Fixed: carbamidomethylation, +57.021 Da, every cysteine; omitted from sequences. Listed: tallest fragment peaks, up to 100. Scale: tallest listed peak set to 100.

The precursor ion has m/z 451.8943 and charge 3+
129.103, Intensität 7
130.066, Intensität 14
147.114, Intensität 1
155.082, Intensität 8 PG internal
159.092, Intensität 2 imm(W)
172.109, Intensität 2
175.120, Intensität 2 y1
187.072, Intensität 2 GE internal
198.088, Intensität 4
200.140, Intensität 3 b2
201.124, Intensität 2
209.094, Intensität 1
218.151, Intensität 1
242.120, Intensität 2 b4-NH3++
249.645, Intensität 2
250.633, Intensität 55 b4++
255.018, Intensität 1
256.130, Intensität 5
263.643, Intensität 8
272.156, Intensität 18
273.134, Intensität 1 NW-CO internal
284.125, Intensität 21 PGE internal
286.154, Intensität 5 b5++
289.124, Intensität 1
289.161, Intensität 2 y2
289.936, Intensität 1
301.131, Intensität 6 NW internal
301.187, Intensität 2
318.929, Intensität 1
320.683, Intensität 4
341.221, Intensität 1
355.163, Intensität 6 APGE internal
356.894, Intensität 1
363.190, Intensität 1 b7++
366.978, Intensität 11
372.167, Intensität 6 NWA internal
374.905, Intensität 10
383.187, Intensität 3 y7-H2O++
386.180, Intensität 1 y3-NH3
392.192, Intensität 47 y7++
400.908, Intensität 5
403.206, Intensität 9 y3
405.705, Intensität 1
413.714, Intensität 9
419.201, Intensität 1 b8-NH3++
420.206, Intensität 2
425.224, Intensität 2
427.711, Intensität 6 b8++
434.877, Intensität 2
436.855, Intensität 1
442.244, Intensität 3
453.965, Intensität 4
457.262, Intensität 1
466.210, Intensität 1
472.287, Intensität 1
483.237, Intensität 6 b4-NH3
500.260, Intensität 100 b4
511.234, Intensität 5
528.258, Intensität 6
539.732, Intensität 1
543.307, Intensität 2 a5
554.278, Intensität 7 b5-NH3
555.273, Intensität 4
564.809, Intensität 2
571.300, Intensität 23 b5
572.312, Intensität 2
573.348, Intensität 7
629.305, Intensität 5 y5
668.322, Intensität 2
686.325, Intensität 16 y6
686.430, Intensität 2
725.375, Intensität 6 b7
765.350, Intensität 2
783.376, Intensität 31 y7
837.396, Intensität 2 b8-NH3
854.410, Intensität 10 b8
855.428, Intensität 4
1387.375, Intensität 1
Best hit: AKNWAPGEPNNR
Estimated confidence: almost certain
Competing matches: nothing close
Modifications: none
Calculated mass: 1352.6585 Da
Explained intensity: 70%
From protein: E-selectin (SELE, P16581)
Residues: 94-105
Precursor neutral mass: 1352.661 Da
Stretches of unproven order: A1-K2, N3-W4

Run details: This one is from Homo sapiens. Method used for fragmentation: HCD.